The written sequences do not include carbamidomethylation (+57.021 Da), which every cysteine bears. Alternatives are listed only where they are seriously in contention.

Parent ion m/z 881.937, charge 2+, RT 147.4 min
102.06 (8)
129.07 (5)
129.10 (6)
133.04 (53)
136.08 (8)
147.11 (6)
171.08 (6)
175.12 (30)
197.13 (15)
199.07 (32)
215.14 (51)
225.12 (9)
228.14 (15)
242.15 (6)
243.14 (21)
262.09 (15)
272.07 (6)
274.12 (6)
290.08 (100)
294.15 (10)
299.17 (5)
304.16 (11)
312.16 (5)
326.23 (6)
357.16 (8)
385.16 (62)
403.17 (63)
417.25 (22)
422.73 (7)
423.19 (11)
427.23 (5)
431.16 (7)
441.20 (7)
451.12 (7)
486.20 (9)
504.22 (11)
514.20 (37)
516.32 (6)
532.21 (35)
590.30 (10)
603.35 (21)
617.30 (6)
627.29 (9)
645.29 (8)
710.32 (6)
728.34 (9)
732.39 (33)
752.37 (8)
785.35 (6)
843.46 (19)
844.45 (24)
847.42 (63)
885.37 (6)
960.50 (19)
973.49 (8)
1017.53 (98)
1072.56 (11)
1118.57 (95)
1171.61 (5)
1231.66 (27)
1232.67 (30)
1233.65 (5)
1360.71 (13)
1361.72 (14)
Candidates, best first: {"EICELTGIDQ(+0.98)SVLER": 0.99}
Chemical formula: C73H123N19O29S
Matched intensity: 78%
Stretches of unproven order: E1-I2
Fragment annotation: 102.06 (a1) | 133.04 (immonium C(cam)) | 175.12 (y1) | 215.14 (a2) | 225.12 (b2-H2O) | 243.14 (b2) | 262.09 (int(CE-CO)) | 272.07 (int(CE-H2O)) | 274.12 (int(IC)) | 290.08 (int(CE)) | 304.16 (y2) | 385.16 (b3-H2O) | 403.17 (b3) | 417.25 (y3) | 504.22 (a4) | 514.20 (b4-H2O) | 516.32 (y4) | 532.21 (b4) | 603.35 (y5) | 617.30 (a5) | 627.29 (b5-H2O) | 645.29 (b5) | 728.34 (b6-H2O) | 732.39 (y6) | 785.35 (b7-H2O) | 847.42 (y7) | 960.50 (y8) | 1017.53 (y9) | 1118.57 (y10) | 1231.66 (y11) | 1232.67 (y11 M+1) | 1360.71 (y12) | 1361.72 (y12 M+1)

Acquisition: Sample origin: Homo sapiens. Sample details: method: Q Exactive, LC-MS/MS. The digestion used trypsin. Fragment ions were generated by HCD.